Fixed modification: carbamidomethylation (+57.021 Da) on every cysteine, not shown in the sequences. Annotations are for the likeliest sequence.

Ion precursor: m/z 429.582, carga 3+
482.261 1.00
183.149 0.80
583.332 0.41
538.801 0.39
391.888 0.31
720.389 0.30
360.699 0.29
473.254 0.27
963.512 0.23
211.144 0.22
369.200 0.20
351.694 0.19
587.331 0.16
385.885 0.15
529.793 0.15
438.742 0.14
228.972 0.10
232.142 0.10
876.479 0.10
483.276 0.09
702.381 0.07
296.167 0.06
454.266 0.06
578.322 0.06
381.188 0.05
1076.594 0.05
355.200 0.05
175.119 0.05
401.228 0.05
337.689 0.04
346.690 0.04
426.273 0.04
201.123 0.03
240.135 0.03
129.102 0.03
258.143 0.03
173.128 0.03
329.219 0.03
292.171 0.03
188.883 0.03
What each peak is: [(173.128, "int(IS-CO)"), (175.119, "y1"), (183.149, "a2"), (201.123, "int(IS)"), (211.144, "b2"), (232.142, "y2"), (240.135, "int(ISG-H2O)"), (258.143, "int(ISG)"), (292.171, "y5^2"), (351.694, "y6-H2O^2"), (355.200, "int(PISG)"), (360.699, "y6^2"), (369.200, "y3"), (381.188, "int(SGVH)"), (391.888, "y11^3"), (401.228, "y7-H2O^2"), (438.742, "y8^2"), (454.266, "int(PISGV)"), (473.254, "y9-H2O^2"), (482.261, "y9^2"), (529.793, "y10-H2O^2"), (538.801, "y10^2"), (578.322, "y11-H2O^2"), (583.332, "y5"), (587.331, "y11^2"), (702.381, "y6-H2O"), (720.389, "y6"), (876.479, "y8"), (963.512, "y9"), (1076.594, "y10")]
Possible peptides:
1) LPISGVHTLHGR	very high
PTMs: none
Explained intensity: 90%
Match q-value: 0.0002
Residues the ladder does not order: G5-V6, T8-L9

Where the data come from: Cleavage enzyme: trypsin. Tandem mass spectra were obtained on Orbitrap Exploris 480 by means of HCD fragmentation.